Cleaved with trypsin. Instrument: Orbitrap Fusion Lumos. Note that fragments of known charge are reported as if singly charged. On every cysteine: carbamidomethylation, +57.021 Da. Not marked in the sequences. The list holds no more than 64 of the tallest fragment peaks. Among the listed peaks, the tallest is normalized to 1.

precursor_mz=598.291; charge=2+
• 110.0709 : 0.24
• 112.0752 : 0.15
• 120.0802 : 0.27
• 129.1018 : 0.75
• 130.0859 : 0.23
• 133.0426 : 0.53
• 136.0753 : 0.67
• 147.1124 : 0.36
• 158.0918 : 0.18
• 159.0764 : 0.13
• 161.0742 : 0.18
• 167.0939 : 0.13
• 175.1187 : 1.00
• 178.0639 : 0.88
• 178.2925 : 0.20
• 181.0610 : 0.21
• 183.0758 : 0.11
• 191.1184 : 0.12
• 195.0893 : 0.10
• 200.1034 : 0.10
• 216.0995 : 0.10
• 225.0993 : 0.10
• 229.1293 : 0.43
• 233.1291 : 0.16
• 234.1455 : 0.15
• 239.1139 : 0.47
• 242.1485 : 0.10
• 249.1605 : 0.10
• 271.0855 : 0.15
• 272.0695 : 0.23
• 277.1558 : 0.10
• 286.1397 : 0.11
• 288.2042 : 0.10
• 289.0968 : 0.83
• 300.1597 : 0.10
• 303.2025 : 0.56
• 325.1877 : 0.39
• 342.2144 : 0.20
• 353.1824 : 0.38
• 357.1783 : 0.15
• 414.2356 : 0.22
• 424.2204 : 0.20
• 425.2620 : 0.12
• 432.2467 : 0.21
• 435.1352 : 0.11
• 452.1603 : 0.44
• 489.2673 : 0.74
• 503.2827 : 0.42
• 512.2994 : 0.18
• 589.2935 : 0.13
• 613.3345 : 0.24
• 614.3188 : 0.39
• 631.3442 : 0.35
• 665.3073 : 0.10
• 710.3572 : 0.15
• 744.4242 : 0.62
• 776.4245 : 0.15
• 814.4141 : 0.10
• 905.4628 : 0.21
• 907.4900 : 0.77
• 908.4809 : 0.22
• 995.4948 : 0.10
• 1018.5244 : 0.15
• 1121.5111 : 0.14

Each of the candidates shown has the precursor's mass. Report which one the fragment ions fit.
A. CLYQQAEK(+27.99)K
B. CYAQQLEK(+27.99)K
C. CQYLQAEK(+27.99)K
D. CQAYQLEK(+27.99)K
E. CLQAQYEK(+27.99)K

Option: C; peptide: CQYLQAEK(+27.99)K. Matching b and y ions: 5 for A, 3 for B, 9 for C, 5 for D and 3 for E.

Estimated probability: 90%
Marked peaks: 129.1018: y1-H2O | 130.0859: y1-NH3 | 133.0426: a1 | 136.0753: imm Y | 147.1124: y1 | 200.1034: internal QA | 242.1485: internal LQ | 249.1605: internal YL-CO | 271.0855: b2-H2O | 272.0695: b2-NH3 | 277.1558: internal YL | 286.1397: internal EK(+27.99) | 289.0968: b2 | 303.2025: y2 | 357.1783: internal AEK(+27.99) | 414.2356: y3-H2O | 432.2467: y3 | 435.1352: b3-NH3 | 452.1603: b3 | 503.2827: y4 | 589.2935: precursor-H2O^2 | 613.3345: y5-H2O | 614.3188: y5-NH3 | 631.3442: y5 | 744.4242: y6 | 907.4900: y7 | 1018.5244: y8-NH3